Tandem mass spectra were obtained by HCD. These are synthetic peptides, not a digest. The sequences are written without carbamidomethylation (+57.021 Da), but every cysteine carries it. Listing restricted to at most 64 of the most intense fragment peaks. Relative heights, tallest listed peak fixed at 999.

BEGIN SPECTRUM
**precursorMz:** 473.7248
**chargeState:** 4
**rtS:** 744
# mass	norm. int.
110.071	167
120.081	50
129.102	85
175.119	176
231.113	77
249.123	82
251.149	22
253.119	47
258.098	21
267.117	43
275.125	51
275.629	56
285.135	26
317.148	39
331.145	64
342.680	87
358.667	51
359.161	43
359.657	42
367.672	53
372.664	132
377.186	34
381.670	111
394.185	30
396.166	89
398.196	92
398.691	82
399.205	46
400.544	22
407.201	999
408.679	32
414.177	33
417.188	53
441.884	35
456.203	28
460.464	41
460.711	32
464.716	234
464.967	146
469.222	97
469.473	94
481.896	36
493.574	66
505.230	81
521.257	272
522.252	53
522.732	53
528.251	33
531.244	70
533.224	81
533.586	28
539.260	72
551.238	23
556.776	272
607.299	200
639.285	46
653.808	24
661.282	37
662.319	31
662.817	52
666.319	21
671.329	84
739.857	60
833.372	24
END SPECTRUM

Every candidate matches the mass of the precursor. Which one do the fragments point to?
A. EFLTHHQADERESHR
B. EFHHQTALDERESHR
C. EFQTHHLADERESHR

Answer B: EFHHQTALDERESHR. Matches among the b and y ions: 7 for A, 14 for B and 8 for C.

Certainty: 99%
Fragment matches: [(110.071, "imm. H"), (120.081, "imm. F"), (175.119, "y1"), (249.123, "a2"), (267.117, "b4-H2O^2+"), (275.125, "internal-HH"), (285.135, "internal-FH"), (331.145, "b5-H2O^2+"), (342.680, "y5^2+"), (381.670, "b6-H2O^2+"), (396.166, "b3-H2O"), (398.196, "y6-H2O^2+"), (398.691, "y6-NH3^2+"), (407.201, "y6^2+"), (414.177, "b3"), (417.188, "b7-H2O^2+"), (456.203, "y7-NH3^2+"), (464.716, "y7^2+"), (469.222, "prec-H2O^4+"), (469.473, "prec-NH3^4+"), (493.574, "y12^3+"), (521.257, "y8^2+"), (528.251, "y4"), (531.244, "b9-H2O^2+"), (533.224, "b4-H2O"), (539.260, "y13^3+"), (551.238, "b4"), (556.776, "y9^2+"), (607.299, "y10^2+"), (661.282, "b5-H2O"), (662.319, "y11-H2O^2+"), (662.817, "y11-NH3^2+"), (671.329, "y11^2+"), (739.857, "y12^2+"), (833.372, "b7-H2O")]